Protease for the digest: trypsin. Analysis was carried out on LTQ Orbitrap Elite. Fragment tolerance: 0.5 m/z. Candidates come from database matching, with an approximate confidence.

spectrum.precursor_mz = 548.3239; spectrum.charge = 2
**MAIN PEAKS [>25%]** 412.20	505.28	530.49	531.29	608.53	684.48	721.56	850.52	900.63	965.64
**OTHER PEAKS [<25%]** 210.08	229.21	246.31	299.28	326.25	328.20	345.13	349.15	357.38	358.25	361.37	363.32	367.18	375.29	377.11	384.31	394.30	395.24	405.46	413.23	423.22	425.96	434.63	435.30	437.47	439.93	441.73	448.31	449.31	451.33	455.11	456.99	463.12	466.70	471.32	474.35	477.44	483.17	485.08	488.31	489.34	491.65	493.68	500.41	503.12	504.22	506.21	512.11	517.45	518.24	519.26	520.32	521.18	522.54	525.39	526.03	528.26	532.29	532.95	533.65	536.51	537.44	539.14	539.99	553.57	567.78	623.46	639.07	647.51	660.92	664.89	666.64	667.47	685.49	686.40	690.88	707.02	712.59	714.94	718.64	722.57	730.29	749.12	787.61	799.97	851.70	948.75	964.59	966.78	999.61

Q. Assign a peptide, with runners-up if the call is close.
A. QGLLPVLENL
Certainty: 0.99

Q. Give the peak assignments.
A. 229.21 [y2-NH3] | 246.31 [y2] | 299.28 [b3] | 375.29 [y3] | 384.31 [a4] | 394.30 [b4-H2O] | 412.20 [b4] | 413.23 [b4 iso1] | 471.32 [y4-NH3] | 488.31 [y4] | 608.53 [b6] | 684.48 [y6] | 685.49 [y6 iso1] | 721.56 [b7] | 722.57 [b7 iso1] | 850.52 [b8] | 851.70 [b8 iso1] | 964.59 [b9]

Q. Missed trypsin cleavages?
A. No missed cleavages.